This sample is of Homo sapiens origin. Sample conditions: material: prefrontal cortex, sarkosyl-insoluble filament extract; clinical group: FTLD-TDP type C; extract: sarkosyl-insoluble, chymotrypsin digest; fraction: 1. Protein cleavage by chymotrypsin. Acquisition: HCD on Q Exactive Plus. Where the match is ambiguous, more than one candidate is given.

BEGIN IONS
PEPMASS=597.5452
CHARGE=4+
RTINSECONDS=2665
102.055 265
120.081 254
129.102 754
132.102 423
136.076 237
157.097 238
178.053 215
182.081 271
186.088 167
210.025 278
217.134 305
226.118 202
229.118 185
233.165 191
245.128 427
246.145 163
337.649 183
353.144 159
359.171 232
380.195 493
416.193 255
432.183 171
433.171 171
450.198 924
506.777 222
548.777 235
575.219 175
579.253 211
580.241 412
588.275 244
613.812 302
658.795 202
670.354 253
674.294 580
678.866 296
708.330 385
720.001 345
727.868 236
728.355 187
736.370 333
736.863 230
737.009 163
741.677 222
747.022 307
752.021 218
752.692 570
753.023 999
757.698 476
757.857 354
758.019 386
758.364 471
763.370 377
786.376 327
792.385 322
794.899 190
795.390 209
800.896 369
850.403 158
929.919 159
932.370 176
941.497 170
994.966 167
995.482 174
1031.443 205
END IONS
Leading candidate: VGNKC(+57.02)DLEDERVVGKEQGQNL
Match probability: 0.99
Theoretical neutral mass: 2386.1547 Da
Mass error: -1.3 ppm
Bond coverage: 13 of 20
Measured neutral mass: 2386.152 Da
Residues whose order the peaks leave open: N3-K4, C5-D6, E10-R11, K15-Q19
Ions assigned: 132.102 -> y1, 246.145 -> y2, 678.866 -> y12²⁺, 736.370 -> y13²⁺, 800.896 -> y14²⁺, 994.966 -> y17²⁺, 763.370 -> y20³⁺, 157.097 -> b2, 674.294 -> b6, 337.649 -> b6²⁺, 1031.443 -> b9, 658.795 -> b11²⁺, 708.330 -> b12²⁺, 757.857 -> b13²⁺, 786.376 -> b14²⁺, 752.692 -> b20³⁺, 229.118 -> y2-NH3, 670.354 -> y12-NH3²⁺, 727.868 -> y13-NH3²⁺, 792.385 -> y14-NH3²⁺, 450.198 -> b8-NH3²⁺, 129.102 -> a2, 186.088 -> internal QG, 102.055 -> immonium E, 753.023 -> b20³⁺ M+1, 758.364 -> b13²⁺ M+1